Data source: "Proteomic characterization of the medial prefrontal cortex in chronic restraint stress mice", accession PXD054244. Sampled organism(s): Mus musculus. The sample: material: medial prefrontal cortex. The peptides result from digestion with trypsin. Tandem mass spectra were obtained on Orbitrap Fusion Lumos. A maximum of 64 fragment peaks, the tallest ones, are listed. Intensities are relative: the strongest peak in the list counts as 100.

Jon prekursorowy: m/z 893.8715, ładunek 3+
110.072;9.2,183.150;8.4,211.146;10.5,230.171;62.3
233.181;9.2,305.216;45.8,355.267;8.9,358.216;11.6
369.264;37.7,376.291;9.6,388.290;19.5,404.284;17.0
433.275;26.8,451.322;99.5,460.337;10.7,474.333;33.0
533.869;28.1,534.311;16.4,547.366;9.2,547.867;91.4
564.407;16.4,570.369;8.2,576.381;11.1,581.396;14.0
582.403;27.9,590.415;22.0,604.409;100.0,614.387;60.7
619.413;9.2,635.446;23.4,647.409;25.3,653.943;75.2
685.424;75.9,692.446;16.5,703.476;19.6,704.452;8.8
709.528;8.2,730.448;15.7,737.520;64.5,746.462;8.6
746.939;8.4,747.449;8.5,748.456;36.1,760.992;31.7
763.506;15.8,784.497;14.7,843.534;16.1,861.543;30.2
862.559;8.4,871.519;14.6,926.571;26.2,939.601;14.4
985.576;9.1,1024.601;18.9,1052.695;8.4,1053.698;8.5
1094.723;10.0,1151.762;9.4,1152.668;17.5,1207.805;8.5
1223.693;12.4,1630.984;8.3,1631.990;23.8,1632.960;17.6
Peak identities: 451.32 is y1 +K[TMTpro], 614.39 is y2 +Y, 685.42 is y3 +A, 784.50 is y4 +V, 871.52 is y5 +S, 985.58 is y6 +N, 737.52 is b1 +[TMTpro]-K[TMTpro], 369.26 is b1^2, 474.33 is b3^2 +PL, 1094.72 is b4 +F, 547.87 is b4^2, 1207.81 is b5 +I, 604.41 is b5^2, 653.94 is b6^2 +V, 703.48 is b7^2 +V, 760.99 is b8^2 +D, 1024.60 is b14-H2O^2, 709.53 is a1, 183.15 is internal PL-CO, 211.15 is internal PL, 358.22 is internal PLF, 570.37 is internal PLFIV, 305.22 is tag ion
First choice: [TMTpro]-K[TMTpro]PLFIVVDSSNSVAYK[TMTpro]
P(correct): 0.99
Modified residues: a TMTpro tag on the N-terminus, a TMTpro tag on K1 and a TMTpro tag on K16
Elemental formula: C106[13C]21H206N22[15N]6O33
Share of listed intensity explained: 55%
Cleavages seen: 13 of 15
Species: Mus musculus
Stretches of unproven order: P2-L3
Probable co-eluting peptide: [TMTpro]-QTLTIYQALK[TMTpro] [z=2] - 564.41 is y2, 635.45 is y3, 647.41 is b3, 748.46 is b4, 763.51 is y4, 861.54 is b5, 926.57 is y5, 1152.67 is b7, 1223.69 is b8